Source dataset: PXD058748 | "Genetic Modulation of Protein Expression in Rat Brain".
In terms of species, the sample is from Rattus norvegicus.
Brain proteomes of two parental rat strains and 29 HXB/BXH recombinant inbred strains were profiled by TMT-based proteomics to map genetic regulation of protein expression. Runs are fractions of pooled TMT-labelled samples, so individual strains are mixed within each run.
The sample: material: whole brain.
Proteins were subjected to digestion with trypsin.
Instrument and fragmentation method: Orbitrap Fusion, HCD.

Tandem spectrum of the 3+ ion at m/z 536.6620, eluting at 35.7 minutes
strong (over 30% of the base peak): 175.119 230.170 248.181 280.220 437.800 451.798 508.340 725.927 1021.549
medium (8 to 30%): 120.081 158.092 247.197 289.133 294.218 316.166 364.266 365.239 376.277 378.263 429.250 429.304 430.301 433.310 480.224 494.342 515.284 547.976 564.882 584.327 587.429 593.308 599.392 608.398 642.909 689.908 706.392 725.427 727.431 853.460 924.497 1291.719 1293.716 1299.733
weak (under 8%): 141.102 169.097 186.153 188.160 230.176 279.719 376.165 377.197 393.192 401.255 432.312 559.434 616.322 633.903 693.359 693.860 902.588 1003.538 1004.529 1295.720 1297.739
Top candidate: (tmt)-K(tmt)PAFILSSMR - firm
PTMs: a TMT 6/10/11-plex tag on the N-terminus and a TMT 6/10/11-plex tag on K1
Molecular formula: C68[13C]8H128N16[15N]2O17S
Theoretical neutral mass: 1606.9635 Da
Source protein: 85/88 kDa calcium-independent phospholipase A2 (Pla2g6, P97570)
Species: Rattus norvegicus
Observed mass: 1606.964 Da
Fragment annotation: {"cleaved tag": 230.170, "y9": 1021.549, "b4++": 451.798, "b5++": 508.340, "y1": 175.119, "b6++": 564.882, "b3++": 378.263, "b1++": 294.218, "y5": 593.308, "internal PAF": 316.166, "b7-H2O++": 599.392, "y6": 706.392, "y7": 853.460, "y4": 480.224, "b7++": 608.398, "Imm-F": 120.081, "b1": 587.429, "y8": 924.497, "b8-H2O++": 642.909, "y1-NH3": 158.092, "internal PAFI": 429.250, "y2-NH3": 289.133, "internal PA": 169.097, "internal PA-CO": 141.102, "a1": 559.434, "y9-H2O": 1003.538, "b4": 902.588, "y9-NH3": 1004.529, "y3-NH3": 376.165, "y3": 393.192}